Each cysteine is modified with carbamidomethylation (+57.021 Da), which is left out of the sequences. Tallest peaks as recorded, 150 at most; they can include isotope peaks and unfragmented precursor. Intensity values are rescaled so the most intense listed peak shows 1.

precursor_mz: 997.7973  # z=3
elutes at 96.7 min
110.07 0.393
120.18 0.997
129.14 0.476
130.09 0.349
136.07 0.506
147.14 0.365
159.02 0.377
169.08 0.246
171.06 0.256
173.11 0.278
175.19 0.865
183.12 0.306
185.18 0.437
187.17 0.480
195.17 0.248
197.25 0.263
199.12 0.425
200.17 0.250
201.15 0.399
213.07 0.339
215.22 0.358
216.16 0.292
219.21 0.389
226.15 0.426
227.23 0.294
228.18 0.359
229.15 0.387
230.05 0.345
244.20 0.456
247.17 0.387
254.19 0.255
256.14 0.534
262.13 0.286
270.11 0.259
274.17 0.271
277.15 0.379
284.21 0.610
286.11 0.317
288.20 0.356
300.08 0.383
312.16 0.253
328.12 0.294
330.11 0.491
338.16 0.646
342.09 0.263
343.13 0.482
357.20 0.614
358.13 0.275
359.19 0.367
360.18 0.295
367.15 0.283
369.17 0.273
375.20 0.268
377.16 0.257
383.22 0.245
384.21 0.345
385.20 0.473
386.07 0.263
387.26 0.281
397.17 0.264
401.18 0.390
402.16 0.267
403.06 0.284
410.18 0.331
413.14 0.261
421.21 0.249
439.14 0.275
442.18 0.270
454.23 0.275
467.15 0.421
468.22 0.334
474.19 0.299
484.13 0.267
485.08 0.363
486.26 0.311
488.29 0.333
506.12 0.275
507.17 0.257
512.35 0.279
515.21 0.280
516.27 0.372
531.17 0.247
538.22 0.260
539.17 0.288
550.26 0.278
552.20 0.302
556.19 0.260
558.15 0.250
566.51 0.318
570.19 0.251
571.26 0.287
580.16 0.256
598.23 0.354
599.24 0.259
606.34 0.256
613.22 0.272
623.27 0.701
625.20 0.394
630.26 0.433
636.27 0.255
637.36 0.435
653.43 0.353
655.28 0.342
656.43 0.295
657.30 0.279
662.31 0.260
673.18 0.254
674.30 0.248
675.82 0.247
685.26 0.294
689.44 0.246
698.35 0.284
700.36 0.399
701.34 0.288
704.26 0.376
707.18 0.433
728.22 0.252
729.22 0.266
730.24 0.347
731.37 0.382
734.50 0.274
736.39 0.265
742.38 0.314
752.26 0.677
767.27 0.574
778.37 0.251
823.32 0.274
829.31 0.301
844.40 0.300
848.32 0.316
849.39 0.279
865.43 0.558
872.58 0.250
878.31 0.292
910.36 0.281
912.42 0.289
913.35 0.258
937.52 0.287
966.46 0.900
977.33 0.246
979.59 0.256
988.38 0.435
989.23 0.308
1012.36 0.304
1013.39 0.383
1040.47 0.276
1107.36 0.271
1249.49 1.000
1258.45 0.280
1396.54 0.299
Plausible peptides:
- VFTGDQSLEINDFEM[Oxidation]PWTLEGVEYR (99%)
Chemical formula: C134H195N31O45S; Intensity explained: 21%; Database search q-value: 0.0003; Protein match: Nucleotide pyrophosphohydrolase (SPN3US_0235, G5DEX8); Precursor neutral mass: 2990.370 Da
Peak identities:
1249.49	y10
120.18	F immonium
966.46	y8
175.19	y1
623.27	y5
752.26	y6
338.16	y2
865.43	y7
136.07	Y immonium
630.26	b6-H2O
467.15	y3
219.21	a2
229.15	b2-H2O
247.17	b2
1013.39	b17++
159.02	W immonium
848.32	b8
1396.54	y11
377.16	a4 or y6++
312.16	y5++

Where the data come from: Species: Salmonella phage SPN3US. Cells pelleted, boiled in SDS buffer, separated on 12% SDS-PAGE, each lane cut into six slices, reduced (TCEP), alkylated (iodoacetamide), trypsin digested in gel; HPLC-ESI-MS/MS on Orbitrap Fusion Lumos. Conditions of this sample: material: cells; medium: M9CA medium with glucose. For digestion, trypsin was used. The mass spectrometer used for acquisition was Orbitrap Fusion Lumos. Fragment tolerance: 0.5 m/z.